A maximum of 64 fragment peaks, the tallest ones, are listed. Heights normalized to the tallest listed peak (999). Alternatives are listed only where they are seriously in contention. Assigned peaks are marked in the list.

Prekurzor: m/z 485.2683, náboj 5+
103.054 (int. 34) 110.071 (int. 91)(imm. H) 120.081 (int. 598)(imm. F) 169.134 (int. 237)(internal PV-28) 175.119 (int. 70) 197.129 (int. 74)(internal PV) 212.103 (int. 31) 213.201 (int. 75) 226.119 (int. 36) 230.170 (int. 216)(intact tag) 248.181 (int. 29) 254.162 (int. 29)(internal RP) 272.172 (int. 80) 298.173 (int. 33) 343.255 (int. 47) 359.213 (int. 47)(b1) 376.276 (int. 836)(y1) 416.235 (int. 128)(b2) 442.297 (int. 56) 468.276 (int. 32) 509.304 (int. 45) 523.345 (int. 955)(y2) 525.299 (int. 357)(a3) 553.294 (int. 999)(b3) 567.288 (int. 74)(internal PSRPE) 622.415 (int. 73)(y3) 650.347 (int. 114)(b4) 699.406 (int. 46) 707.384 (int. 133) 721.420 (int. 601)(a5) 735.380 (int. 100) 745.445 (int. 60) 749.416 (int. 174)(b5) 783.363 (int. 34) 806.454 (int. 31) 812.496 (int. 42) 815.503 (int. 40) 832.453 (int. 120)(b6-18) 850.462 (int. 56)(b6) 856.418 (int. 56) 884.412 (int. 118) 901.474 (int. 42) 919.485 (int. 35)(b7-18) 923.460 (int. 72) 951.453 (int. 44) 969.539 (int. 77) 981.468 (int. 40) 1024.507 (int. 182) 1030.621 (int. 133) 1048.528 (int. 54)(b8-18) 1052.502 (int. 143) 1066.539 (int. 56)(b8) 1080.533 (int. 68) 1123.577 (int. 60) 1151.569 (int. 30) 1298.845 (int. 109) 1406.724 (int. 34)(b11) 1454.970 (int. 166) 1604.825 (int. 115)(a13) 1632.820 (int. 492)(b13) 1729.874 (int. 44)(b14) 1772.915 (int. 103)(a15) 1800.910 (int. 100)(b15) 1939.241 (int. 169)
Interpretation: (+229.16)-EGHPVTSEPSRPEPAVFK(+229.16)
Probability correct: 0.99
Other possibilities: nothing close
Modifications: a TMT 6/10/11-plex tag on the N-terminus and a TMT 6/10/11-plex tag on K18
Chemical formula: C103[13C]8H174N26[15N]2O32
Monoisotopic mass: 2421.3058 Da
Precursor error: -0.3 ppm
Matched intensity: 73%
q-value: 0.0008
Precursor neutral mass: 2421.305 Da

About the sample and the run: The sample comes from Homo sapiens. Sample details: material: esophageal biopsy; multiplexed: Barrett's esophagus, paired adjacent normal and non-Barrett's control biopsies. Protease used: trypsin. Recorded on Q Exactive HF-X. The peak lists were processed by MaxQuant, which moves fragments of known charge to their 1+ m/z.